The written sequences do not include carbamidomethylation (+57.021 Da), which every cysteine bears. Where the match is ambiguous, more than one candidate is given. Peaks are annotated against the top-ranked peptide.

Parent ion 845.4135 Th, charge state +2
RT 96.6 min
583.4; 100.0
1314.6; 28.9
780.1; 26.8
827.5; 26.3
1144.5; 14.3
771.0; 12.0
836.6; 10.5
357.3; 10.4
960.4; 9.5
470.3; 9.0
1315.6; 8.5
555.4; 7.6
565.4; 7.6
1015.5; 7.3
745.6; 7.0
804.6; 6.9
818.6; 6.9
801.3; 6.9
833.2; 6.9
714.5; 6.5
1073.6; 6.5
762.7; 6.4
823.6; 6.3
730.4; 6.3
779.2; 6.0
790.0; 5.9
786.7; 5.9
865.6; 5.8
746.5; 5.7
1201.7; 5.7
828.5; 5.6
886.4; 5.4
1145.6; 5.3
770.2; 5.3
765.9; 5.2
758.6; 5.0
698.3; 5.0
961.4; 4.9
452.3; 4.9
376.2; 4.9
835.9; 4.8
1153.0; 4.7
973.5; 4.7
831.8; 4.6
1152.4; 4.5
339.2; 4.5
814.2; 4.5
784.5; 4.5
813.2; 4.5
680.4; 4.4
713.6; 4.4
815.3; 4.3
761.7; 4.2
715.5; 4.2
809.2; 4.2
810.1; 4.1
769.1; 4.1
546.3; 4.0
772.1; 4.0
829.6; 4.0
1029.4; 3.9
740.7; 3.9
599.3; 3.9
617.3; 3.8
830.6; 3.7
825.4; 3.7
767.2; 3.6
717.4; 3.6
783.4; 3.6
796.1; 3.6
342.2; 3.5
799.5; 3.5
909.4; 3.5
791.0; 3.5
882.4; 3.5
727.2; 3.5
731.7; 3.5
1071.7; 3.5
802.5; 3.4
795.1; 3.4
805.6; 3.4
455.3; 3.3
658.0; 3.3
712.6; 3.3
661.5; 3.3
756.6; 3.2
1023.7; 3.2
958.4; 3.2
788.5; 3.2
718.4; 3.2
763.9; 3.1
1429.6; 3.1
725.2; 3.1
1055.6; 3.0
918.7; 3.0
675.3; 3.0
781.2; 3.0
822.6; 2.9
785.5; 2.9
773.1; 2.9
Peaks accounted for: 376.2 y3, 546.3 y5, 675.3 y6, 960.4 y8, 1073.6 y9, 617.3 b6, 730.4 b7, 886.4 b8, 1015.5 b9, 1144.5 b10, 1201.7 b11, 1314.6 b12, 1429.6 b13, 780.1 b14^2, 1055.6 y9-H2O, 599.3 b6-H2O, 771.0 b14-H2O^2, 836.6 p-H2O^2, 961.4 y8 13C, 1145.6 b10 13C, 1315.6 b12 13C
Top candidate: DVDSTVIREEGIDEL
Posterior probability: 0.99
Other contenders: none found
PTMs: none
Chemical formula: C70H116N18O30
Error: +1.2 ppm
Cleavages seen: 9 of 14
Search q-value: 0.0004
Protein: Phosphoserine phosphatase (PSPH, P78330)
Location: 20-34
Organism: Homo sapiens
Residues whose order the peaks leave open: D1-V6

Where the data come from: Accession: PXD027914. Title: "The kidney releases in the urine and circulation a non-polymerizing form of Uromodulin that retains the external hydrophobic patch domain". The biological source of the sample is Homo sapiens. Recorded for this sample: method: Orbitrap Fusion Lumos, chymotrypsin digest, CID. Proteins were proteolysed with chymotrypsin. Frag. method: CID. The fragment scans are low resolution (about ±0.5 m/z).